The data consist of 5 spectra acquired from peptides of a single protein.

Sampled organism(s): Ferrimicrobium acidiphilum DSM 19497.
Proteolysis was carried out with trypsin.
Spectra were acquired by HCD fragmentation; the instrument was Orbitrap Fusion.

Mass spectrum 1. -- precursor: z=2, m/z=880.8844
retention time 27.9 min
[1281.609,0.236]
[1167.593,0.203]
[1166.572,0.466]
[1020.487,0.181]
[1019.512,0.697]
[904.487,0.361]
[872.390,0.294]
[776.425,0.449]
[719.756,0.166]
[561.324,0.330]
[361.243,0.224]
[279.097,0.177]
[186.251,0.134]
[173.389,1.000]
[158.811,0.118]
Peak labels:
361.243	y3+
561.324	y5+
776.425	y7+
904.487	y8+
1019.512	y9+
1166.572	y10+
1281.609	y11+
279.097	b2+
872.390	prec-NH3++
Leading candidate: YDSNDFDQSQAETLK [99%]

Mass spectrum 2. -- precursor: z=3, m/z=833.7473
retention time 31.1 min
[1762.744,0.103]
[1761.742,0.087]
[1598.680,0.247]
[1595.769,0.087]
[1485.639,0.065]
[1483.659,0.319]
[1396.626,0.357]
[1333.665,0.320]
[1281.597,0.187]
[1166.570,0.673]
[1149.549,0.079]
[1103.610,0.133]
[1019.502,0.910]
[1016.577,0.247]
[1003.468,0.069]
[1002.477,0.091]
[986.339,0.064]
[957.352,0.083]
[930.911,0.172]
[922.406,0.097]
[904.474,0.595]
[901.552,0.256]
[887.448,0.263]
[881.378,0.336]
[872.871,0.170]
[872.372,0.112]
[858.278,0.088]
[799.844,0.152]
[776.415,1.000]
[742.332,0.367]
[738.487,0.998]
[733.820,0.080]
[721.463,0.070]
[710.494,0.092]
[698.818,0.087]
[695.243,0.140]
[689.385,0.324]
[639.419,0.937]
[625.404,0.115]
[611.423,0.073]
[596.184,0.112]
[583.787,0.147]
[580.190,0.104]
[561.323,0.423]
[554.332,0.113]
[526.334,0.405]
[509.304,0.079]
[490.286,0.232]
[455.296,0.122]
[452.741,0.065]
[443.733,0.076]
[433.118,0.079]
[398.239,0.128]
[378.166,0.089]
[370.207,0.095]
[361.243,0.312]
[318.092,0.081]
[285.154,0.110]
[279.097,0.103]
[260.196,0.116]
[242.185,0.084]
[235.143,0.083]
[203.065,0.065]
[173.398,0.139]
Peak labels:
260.196	y2+
361.243	y3+
490.286	y4+
561.323	y5+
689.385	y6+
776.415	y7+
904.474	y8+
452.741	y8++
1019.502	y9+
1166.570	y10+
583.787	y10++
1281.597	y11+
1396.626	y12+
698.818	y12++
1483.659	y13+
742.332	y13++
1598.680	y14+
799.844	y14++
1761.742	y15+
881.378	y15++
930.911	y16++
242.185	b2+
455.296	b4+
526.334	b5+
639.419	b6+
738.487	b7+
901.552	b8+
1016.577	b9+
1103.610	b10+
1333.665	b12+
1595.769	b14+
887.448	y8-NH3+
443.733	y8-H2O++
1002.477	y9-NH3+
1149.549	y10-NH3+
733.820	y13-NH3++
872.372	y15-H2O++
872.871	y15-NH3++
922.406	y16-NH3++
509.304	b5-NH3+
721.463	b7-NH3+
611.423	a6+
710.494	a7+
203.065	internal DS
279.097	internal YD
285.154	internal NVA
318.092	internal DSN[Deamidated]
378.166	internal VYD
398.239	internal NVAI
433.118	internal DSN[Deamidated]D
1762.744	y15+ M+1
Leading candidate: IKNVAIVYDSN[Deamidated]DFDQSQAETLK [99%]

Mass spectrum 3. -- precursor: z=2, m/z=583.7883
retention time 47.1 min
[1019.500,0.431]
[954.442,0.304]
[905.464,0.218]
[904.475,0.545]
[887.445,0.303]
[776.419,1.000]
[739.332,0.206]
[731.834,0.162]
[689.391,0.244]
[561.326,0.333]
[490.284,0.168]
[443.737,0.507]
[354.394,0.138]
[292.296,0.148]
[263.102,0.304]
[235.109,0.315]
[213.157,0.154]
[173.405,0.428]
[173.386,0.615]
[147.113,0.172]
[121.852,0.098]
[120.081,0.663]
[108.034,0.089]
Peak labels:
147.113	y1+
490.284	y4+
561.326	y5+
689.391	y6+
776.419	y7+
904.475	y8+
1019.500	y9+
263.102	b2+
887.445	y8-NH3+
443.737	y8-H2O++
235.109	a2+
120.081	imm(F)
Leading candidate: FDQSQAETLK [99%]

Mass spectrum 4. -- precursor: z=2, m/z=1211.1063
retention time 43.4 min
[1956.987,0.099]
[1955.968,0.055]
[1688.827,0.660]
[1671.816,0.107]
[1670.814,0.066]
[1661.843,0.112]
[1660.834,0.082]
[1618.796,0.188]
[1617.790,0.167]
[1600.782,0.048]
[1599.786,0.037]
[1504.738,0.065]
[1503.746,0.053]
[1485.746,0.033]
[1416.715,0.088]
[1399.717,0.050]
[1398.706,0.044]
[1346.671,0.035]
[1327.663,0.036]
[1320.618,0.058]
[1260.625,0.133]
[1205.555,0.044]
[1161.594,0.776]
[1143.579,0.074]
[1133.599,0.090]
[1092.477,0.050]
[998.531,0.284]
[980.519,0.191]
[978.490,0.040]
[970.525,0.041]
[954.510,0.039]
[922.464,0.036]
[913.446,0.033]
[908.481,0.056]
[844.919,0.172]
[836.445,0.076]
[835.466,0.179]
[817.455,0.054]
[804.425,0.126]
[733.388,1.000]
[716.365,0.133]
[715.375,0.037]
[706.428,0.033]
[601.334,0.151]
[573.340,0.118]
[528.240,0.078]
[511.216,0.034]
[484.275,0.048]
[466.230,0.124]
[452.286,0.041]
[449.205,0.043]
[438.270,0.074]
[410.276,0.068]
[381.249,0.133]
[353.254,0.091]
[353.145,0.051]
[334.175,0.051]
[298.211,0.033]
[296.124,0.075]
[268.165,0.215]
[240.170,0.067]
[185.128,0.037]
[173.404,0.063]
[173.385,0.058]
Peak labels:
296.124	y2+
353.145	y3+
466.230	y4+
733.388	y7+
804.425	y8+
1260.625	y13+
185.128	b2+
298.211	b3+
484.275	b5+
835.466	b8+
998.531	b9+
1161.594	b10+
1416.715	b13+
1503.746	b14+
1617.790	b15+
1688.827	b16+
844.919	b16++
978.490	b19++
449.205	y4-NH3+
716.365	y7-NH3+
817.455	b8-H2O+
980.519	b9-H2O+
1143.579	b10-H2O+
1327.663	b12-H2O+
1398.706	b13-H2O+
1485.746	b14-H2O+
1599.786	b15-H2O+
1670.814	b16-H2O+
913.446	b18-NH3++
1133.599	a10+
1660.834	a16+
268.165	internal PGL
334.175	internal LGY
381.249	internal PGLL
438.270	internal PGLLG
511.216	internal YYPS
528.240	internal PSASNA
601.334	internal PGLLGY
1399.717	b13-H2O+ M+1
1504.738	b14+ M+1
1600.782	b15-H2O+ M+1
1618.796	b15+ M+1
1661.843	a16+ M+1
1671.816	b16-H2O+ M+1
Leading candidate: ALLADIHTYYPSASNAPGLLGYN [99%]

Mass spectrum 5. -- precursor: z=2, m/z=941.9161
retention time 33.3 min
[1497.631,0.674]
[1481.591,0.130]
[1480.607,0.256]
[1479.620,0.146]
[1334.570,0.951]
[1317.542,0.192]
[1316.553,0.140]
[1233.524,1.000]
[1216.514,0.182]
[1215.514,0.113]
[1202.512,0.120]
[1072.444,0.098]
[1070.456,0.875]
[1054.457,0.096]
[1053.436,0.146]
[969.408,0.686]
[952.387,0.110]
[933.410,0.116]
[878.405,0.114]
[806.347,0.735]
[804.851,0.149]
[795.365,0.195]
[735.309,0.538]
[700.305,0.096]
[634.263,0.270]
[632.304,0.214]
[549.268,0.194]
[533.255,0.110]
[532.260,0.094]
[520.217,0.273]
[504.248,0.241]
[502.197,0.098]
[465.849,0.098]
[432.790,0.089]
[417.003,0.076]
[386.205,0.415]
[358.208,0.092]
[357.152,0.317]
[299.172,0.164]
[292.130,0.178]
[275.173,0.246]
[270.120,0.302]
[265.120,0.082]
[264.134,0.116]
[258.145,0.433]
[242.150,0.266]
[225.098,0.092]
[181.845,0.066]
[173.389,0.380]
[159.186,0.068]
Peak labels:
270.120	y2+
357.152	y3+
520.217	y4+
634.263	y5+
735.309	y6+
806.347	y7+
969.408	y8+
1070.456	y9+
1233.524	y10+
1334.570	y11+
1497.631	y12+
258.145	b3+
386.205	b4+
549.268	b5+
952.387	y8-NH3+
1053.436	y9-NH3+
1215.514	y10-H2O+
1316.553	y11-H2O+
1317.542	y11-NH3+
1479.620	y12-H2O+
1480.607	y12-NH3+
632.304	b6-H2O+
795.365	b7-H2O+
358.208	a4+
933.410	prec-NH3++
225.098	internal SH
242.150	internal LQ
264.134	internal QY-CO
265.120	internal YT
292.130	internal QY
299.172	internal GLQ
Leading candidate: SGLQYTYTYATNYSHN [99%]

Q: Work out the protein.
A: Leucine-specific-binding protein (livK, A0A0D8FQH3).

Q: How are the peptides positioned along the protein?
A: IKNVAIVYDSNDFDQSQAETLK (185-206), YDSNDFDQSQAETLK (192-206), FDQSQAETLK (197-206), SGLQYTYTYATNYSHN (289-304), ALLADIHTYYPSASNAPGLLGYN (316-338).

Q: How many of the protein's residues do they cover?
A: A total of 61 of 421 residues (14%).